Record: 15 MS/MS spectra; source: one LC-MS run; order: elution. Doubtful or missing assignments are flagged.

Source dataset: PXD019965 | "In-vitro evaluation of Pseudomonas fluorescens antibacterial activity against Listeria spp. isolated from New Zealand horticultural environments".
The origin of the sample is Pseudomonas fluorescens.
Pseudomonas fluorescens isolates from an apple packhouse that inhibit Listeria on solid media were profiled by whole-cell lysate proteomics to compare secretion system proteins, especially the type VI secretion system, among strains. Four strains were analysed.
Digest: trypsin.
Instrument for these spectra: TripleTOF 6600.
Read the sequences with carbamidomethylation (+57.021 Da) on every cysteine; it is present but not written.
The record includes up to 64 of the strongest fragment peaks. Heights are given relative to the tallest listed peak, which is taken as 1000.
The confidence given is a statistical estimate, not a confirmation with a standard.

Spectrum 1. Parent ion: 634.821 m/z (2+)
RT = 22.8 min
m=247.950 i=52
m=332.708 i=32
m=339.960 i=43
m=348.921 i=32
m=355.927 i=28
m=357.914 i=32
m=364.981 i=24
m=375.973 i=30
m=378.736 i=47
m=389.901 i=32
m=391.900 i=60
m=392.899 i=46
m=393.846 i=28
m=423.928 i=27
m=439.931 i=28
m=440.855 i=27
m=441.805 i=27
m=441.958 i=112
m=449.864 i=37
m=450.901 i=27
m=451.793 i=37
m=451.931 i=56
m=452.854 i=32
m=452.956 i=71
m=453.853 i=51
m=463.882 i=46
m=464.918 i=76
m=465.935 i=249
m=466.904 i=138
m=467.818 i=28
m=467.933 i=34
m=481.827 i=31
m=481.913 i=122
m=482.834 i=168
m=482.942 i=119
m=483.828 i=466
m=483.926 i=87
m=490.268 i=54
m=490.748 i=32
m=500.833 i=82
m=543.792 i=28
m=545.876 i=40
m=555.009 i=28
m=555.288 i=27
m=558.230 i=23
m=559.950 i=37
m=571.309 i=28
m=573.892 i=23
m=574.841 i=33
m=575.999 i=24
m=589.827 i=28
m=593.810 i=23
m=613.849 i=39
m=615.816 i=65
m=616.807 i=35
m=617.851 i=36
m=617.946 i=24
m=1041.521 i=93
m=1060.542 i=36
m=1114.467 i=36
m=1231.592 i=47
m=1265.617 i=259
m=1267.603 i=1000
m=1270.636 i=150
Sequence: unknown

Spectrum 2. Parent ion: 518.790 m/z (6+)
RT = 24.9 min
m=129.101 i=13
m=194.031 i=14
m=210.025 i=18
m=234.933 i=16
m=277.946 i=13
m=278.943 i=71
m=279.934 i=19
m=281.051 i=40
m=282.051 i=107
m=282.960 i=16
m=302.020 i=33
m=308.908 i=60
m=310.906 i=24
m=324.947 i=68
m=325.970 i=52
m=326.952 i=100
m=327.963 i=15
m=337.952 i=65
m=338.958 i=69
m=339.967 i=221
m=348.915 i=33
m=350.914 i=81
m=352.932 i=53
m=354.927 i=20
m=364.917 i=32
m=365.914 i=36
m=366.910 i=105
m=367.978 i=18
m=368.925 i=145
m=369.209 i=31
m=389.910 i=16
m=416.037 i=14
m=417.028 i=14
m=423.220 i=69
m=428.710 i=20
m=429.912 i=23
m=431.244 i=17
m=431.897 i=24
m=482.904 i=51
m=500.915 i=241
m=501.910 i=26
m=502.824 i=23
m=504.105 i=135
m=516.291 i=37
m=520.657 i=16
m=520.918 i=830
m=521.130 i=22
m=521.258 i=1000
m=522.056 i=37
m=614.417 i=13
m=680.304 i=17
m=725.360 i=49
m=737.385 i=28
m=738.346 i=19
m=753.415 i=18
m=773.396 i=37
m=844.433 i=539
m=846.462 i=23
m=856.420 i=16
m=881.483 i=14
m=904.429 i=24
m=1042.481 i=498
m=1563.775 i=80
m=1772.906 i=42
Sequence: no confident match

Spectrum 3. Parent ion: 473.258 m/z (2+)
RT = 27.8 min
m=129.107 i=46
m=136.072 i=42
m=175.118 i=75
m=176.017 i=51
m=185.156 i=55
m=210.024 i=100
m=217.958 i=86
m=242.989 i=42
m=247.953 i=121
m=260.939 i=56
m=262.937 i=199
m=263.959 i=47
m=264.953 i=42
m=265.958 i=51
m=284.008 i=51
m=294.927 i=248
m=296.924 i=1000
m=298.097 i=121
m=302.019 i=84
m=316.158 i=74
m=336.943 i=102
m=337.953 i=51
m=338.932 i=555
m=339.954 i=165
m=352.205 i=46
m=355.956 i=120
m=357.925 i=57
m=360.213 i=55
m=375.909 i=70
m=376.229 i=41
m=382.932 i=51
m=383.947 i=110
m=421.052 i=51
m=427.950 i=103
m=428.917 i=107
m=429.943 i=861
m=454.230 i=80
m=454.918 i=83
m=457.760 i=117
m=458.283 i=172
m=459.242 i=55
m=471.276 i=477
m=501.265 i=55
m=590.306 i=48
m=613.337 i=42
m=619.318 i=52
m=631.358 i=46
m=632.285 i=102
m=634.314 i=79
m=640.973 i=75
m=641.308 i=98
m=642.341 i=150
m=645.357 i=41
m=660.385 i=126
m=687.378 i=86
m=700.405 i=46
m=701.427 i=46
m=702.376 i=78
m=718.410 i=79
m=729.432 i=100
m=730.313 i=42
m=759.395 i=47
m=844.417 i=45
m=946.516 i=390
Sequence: unassigned

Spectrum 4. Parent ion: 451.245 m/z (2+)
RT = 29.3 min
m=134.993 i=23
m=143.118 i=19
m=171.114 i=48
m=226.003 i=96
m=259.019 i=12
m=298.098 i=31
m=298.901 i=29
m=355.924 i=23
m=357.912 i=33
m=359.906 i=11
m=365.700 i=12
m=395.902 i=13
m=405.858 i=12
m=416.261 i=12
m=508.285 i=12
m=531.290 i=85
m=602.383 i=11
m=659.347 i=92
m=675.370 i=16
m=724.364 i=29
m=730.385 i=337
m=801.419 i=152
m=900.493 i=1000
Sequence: no peptide assigned

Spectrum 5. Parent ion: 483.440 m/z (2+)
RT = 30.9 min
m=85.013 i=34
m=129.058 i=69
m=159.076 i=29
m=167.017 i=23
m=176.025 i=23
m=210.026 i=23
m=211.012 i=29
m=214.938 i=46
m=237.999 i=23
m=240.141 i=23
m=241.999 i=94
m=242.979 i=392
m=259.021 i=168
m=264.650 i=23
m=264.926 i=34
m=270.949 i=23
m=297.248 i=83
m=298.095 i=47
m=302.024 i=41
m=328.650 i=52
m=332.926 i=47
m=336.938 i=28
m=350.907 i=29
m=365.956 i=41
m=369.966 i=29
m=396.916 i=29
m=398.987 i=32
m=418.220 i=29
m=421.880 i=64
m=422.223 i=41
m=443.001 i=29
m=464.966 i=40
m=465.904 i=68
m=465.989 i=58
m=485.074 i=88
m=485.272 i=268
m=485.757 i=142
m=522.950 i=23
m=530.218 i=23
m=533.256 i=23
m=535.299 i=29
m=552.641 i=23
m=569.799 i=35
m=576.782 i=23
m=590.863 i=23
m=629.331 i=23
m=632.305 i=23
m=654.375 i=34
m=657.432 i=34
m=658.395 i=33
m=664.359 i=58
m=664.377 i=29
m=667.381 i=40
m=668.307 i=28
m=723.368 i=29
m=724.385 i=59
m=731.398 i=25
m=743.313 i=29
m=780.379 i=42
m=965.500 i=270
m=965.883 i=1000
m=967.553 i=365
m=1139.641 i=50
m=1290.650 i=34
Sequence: no confident match

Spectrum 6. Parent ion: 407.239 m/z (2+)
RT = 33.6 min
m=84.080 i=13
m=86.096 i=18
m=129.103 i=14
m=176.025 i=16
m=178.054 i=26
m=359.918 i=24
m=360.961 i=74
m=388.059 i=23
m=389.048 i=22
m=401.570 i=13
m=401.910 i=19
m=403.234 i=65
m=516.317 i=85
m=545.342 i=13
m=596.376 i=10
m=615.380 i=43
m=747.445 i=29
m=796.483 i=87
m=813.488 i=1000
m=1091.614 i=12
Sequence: no confident match

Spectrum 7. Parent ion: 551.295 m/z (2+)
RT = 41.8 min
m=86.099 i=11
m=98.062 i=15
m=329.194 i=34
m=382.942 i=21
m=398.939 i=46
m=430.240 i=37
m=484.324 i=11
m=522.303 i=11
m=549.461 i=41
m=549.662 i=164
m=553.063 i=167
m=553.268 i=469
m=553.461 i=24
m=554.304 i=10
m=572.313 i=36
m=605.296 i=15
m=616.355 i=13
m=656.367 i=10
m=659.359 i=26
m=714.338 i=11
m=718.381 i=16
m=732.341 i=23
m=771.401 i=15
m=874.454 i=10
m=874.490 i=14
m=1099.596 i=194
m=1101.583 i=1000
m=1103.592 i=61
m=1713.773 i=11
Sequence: GGLSQHFVTR
Confidence in the match: 0.80
Peaks accounted for:
86.099: Imm-L/I
522.303: y4
659.359: y5
874.454: y7
1101.583: precursor

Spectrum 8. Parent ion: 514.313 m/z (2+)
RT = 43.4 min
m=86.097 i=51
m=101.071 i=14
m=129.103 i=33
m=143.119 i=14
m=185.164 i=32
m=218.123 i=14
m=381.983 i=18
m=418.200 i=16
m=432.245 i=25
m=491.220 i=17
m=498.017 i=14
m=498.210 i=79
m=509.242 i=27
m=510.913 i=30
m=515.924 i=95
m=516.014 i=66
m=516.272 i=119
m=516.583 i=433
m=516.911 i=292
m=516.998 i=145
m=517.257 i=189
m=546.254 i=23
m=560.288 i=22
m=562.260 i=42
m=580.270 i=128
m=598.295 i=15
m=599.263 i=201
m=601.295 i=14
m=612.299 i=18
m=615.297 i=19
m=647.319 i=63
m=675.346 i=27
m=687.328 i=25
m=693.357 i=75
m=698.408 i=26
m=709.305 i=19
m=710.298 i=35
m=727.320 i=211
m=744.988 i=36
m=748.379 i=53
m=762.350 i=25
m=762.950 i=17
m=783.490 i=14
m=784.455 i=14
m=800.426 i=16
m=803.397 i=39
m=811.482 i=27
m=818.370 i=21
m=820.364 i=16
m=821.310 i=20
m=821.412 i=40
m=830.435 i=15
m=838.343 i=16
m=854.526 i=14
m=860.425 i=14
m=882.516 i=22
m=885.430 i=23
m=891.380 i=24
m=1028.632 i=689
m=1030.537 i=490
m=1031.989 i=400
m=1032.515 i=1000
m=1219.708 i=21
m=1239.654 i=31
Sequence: no peptide assigned

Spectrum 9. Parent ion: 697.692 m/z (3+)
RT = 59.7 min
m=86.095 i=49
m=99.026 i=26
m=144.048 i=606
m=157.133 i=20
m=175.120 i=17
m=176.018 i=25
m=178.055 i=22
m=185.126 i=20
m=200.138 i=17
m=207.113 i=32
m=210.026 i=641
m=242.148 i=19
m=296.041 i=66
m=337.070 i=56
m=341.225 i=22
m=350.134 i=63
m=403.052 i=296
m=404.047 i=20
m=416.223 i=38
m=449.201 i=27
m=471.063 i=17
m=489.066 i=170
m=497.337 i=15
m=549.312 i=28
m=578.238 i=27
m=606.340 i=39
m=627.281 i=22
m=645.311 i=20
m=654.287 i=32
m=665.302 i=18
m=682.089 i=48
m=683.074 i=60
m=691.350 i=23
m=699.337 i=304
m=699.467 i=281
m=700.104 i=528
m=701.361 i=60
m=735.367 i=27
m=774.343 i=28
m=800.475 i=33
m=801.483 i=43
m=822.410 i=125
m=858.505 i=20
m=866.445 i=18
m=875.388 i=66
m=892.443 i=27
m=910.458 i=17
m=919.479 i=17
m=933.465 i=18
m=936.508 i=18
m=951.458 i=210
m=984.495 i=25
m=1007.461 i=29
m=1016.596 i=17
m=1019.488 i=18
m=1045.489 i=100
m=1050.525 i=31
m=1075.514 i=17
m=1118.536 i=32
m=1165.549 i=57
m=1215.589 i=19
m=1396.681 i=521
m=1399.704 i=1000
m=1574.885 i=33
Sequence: unknown

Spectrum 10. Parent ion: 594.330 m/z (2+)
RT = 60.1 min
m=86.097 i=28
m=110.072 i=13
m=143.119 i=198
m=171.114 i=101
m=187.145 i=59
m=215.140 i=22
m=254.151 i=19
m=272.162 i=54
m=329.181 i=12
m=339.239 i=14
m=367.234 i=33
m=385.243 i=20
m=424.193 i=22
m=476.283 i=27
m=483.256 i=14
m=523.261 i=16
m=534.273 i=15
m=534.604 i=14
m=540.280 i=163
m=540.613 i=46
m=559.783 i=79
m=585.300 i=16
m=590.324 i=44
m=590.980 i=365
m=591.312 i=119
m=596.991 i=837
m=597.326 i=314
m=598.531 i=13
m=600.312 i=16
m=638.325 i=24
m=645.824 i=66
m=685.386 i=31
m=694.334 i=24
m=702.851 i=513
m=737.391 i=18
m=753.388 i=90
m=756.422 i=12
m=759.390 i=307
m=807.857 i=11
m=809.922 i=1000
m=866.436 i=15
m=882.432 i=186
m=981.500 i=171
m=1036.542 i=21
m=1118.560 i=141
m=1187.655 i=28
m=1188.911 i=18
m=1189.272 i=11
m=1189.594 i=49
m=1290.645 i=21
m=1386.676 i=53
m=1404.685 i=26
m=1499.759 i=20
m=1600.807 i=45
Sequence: no peptide assigned

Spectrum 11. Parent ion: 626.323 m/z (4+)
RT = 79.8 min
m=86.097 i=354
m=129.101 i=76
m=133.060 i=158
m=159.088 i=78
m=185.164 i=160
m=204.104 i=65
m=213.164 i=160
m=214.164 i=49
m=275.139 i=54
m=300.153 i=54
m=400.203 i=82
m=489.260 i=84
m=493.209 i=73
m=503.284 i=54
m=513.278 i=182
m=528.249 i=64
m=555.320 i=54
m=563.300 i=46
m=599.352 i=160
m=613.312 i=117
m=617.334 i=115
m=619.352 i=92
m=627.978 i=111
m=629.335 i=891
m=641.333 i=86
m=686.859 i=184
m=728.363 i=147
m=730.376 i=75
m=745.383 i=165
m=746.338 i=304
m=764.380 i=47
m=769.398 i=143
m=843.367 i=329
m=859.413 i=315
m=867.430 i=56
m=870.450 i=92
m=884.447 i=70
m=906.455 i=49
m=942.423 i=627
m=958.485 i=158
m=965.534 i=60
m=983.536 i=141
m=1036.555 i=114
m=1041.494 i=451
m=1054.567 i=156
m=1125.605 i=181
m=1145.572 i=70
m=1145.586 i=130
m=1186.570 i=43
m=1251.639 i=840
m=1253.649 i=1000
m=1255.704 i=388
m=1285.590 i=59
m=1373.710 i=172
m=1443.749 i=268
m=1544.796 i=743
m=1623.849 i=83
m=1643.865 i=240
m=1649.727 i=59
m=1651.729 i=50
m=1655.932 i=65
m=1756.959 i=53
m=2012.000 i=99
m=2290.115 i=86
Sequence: MPAYPWLVTAQVDSSHTETKLK
Confidence in the match: 0.85
PTMs: none
Formula: C113H176N28O34S
Peaks accounted for:
86.097: Imm-L/I
129.101: y1-H2O
686.859: y12²⁺
746.338: b6
764.380: y14-NH3²⁺
859.413: b7
870.450: y16-NH3²⁺
958.485: b8
1145.586: y10
1251.639: precursor²⁺
1443.749: y13
1544.796: y14
1643.865: y15
1756.959: y16

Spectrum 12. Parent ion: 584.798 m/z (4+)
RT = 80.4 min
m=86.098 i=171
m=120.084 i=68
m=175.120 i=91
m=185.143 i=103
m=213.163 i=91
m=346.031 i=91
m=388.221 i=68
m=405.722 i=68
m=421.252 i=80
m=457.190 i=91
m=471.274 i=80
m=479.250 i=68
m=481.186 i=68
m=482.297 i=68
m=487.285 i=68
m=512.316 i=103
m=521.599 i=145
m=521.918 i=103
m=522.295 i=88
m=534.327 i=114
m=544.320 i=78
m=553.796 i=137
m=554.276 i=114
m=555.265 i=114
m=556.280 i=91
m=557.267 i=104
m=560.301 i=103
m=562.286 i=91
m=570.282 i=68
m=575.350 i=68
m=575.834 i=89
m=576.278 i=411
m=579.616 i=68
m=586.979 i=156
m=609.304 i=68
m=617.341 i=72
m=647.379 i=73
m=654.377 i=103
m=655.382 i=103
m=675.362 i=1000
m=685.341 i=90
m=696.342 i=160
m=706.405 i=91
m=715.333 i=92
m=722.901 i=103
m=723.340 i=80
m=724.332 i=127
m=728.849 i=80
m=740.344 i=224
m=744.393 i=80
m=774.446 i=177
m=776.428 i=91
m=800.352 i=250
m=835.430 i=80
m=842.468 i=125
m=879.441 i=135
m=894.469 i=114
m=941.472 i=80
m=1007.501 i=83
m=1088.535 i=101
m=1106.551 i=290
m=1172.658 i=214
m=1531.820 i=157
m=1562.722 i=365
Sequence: VADLYLVPNMNPDGAFHGHLR
Confidence in the match: 0.50
Peaks accounted for:
86.098: Imm-L/I
175.120: y1
562.286: b5
647.379: a6
675.362: b6
724.332: y13-H2O²⁺
774.446: b7
879.441: y16-NH3²⁺
894.469: y8
1088.535: y10-H2O
1106.551: y10
1562.722: y14

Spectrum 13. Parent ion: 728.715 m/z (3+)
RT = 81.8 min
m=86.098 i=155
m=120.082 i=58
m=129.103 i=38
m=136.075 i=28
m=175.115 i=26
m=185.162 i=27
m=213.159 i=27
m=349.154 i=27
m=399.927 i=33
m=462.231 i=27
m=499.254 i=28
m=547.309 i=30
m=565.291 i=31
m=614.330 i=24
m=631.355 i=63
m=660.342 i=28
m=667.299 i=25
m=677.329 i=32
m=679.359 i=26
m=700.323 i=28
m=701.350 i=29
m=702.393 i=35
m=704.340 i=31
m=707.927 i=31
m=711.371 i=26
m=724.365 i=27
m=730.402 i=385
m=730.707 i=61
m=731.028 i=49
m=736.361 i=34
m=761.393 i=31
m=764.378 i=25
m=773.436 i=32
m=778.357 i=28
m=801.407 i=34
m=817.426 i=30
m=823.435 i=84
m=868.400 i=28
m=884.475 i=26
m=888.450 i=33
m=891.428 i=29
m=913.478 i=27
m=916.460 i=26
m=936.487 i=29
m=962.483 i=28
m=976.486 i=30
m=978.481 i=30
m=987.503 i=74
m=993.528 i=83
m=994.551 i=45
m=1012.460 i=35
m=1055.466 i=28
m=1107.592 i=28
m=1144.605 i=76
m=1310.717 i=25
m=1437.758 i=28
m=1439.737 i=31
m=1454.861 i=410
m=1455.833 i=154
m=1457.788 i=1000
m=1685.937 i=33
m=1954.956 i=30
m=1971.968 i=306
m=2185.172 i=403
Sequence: LVGNDNSLNIGDEIARLQDK
Confidence in the match: 0.45
Peaks accounted for:
86.098: Imm-L/I
129.103: y1-H2O
185.162: a2
213.159: b2
499.254: b5
700.323: b7
1144.605: y10
1954.956: y18-NH3
1971.968: y18

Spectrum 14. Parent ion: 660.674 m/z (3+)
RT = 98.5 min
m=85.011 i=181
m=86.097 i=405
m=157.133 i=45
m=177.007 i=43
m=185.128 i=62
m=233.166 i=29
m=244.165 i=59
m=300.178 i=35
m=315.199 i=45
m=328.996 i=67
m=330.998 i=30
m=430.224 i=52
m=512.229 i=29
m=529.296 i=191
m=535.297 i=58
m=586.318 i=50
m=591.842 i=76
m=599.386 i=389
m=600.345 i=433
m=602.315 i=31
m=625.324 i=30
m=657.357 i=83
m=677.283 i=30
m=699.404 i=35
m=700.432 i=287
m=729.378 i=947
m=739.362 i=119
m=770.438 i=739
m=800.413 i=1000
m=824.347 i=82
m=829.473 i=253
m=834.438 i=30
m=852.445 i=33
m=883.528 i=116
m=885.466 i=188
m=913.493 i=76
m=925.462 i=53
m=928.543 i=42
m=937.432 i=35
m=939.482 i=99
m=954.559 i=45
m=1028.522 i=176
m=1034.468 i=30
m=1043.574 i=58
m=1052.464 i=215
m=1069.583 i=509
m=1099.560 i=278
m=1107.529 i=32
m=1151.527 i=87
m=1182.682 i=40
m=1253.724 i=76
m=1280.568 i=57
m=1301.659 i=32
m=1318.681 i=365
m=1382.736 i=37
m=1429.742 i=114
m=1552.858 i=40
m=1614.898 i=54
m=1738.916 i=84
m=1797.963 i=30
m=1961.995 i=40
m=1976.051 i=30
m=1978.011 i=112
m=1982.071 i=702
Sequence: none found

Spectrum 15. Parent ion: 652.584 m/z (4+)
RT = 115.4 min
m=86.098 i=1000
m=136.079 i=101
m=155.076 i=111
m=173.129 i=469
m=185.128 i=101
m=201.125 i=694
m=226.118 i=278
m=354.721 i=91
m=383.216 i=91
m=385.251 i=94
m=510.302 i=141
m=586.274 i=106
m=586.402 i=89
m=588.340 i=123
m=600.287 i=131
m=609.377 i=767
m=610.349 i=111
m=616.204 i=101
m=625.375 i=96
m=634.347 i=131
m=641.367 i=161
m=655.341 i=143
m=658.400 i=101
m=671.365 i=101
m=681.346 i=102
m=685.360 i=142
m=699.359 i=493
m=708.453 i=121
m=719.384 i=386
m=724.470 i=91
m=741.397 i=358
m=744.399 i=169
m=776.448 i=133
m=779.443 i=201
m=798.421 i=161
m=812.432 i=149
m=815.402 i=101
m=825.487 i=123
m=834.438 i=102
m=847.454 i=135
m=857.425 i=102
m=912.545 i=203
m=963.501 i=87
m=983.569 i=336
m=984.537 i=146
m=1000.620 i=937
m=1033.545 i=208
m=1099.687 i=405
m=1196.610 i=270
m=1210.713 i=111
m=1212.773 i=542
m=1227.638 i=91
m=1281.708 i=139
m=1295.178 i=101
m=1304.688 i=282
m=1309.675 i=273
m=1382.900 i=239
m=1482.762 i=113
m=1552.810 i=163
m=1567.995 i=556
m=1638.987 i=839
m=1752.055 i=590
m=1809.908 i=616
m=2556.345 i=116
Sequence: ILEDEVVGEAATALYKDAQEMLAK
Confidence in the match: 0.75
Not ruled out: ILEDEVVGEAATALYADAQEMLKK 0.15
Peaks accounted for, taking the likeliest candidate:
86.098: Imm-L/I
201.125: y2-NH3
600.287: b5
655.341: y11²⁺
671.365: a6
681.346: b6-H2O
699.359: b6
719.384: y6
741.397: y13²⁺
798.421: b7
812.432: y15²⁺
1033.545: y9
1196.610: y10
1309.675: y11
1552.810: y14
1809.908: y17